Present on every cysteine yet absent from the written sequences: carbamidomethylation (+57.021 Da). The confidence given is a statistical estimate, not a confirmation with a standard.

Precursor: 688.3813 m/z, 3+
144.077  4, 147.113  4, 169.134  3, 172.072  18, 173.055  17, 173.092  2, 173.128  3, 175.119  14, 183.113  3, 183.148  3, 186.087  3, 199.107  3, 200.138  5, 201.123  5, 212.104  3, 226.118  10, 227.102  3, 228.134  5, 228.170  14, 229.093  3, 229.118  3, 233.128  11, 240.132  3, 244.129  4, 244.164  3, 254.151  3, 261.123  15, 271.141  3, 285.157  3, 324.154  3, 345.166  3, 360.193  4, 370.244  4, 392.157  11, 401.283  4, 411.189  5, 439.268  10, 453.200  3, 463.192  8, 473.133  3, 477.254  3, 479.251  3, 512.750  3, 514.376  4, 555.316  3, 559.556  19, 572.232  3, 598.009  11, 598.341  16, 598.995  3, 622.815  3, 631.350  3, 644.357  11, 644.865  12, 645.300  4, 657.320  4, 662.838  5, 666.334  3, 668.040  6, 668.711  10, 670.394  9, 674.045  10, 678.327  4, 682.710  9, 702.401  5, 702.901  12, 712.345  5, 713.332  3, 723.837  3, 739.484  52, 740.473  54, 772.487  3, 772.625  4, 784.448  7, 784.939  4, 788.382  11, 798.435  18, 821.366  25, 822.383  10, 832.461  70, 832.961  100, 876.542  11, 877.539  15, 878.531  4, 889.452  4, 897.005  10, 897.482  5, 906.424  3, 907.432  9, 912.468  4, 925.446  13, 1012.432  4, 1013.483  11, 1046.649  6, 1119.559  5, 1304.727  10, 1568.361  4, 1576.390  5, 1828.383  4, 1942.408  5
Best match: [Carbamyl]-Q[Deamidated]VKPYVEEGLHPQIIIR, 95%
Molecular formula: C94H151N25O27 | Calculated mass: 2062.1211 Da | Intensity explained: 39% | Backbone bonds with an ion: 11 of 16 | Protein: T-complex protein 1 subunit eta (CCT7, Q99832) | Organism: Homo sapiens | Order not shown by the fragments: P4-Y5, G9-L10, P12-Q13
Marked peaks: b1 = 173.06, y1 = 175.12, b4-H2O^2+ = 240.13, a2 = 244.13, int. PYV = 360.19, y6^2+ = 370.24, y3 = 401.28, y4 = 514.38, y15^3+ = 598.01, y15^3+ isotope = 598.34, y11-NH3^2+ = 644.36, b11^2+ = 662.84, p-NH3^3+ = 682.71, y12^2+ = 702.40, y6 = 739.48, y14^2+ = 832.46, y14^2+ isotope = 832.96, y7 = 876.54, y9 = 1046.65, y11 = 1304.73

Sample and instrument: Biological source: Homo sapiens. Recorded for this sample: strain: NB4; material: cells; medium: RPMI-1640; method: label-free nanoLC-MS/MS, Q Exactive, Top10 HCD. Digestion of the proteins employed trypsin. Fragmentation = HCD.